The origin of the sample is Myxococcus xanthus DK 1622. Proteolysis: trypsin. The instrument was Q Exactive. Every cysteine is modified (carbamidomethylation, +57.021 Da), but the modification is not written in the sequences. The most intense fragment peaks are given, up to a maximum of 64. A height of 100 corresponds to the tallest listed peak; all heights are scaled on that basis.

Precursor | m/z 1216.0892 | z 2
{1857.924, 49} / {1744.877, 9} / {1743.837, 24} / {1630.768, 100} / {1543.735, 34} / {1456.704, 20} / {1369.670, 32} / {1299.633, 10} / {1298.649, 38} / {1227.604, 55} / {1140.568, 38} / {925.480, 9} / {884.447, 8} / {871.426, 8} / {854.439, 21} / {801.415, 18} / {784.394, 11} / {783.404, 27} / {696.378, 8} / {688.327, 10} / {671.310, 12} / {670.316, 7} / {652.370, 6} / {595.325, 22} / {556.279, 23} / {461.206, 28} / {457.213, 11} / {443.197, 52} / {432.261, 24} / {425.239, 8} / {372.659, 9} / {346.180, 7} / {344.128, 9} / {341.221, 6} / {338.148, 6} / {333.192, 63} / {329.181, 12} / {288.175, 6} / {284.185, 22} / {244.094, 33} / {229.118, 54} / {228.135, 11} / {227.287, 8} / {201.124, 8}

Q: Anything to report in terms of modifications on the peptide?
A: No, none.

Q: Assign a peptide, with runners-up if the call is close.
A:
- VEMTINLSSSAASGGTAASTYVWK	very high, 99%

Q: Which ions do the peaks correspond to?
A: y(17) 1630.77, y(2) 333.19, y(12) 1227.60, b(2) 229.12, b(4)-H2O 443.20, y(13) 1298.65, y(11) 1140.57, y(16) 1543.74, y(14) 1369.67, b(4) 461.21, y(6) 783.40, y(3) 432.26, y(18) 1743.84, b(5)-H2O 556.28, y(4) 595.33, y(7) 854.44, y(15) 1456.70, b(7) 801.42, int TIN 329.18, b(6)-NH3 671.31, int IN 228.14, b(7)-NH3 784.39, b(6) 688.33, y(8) 925.48, a(2) 201.12, b(8)-NH3 871.43, y(5) 696.38, int MTI 346.18, b(6)-H2O 670.32, int INL 341.22

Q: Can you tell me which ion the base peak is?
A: Assignment for m/z 1630.768: y(17), i.e. the last 17 residues (SSSAASGGTAASTYVWK), charge 1+.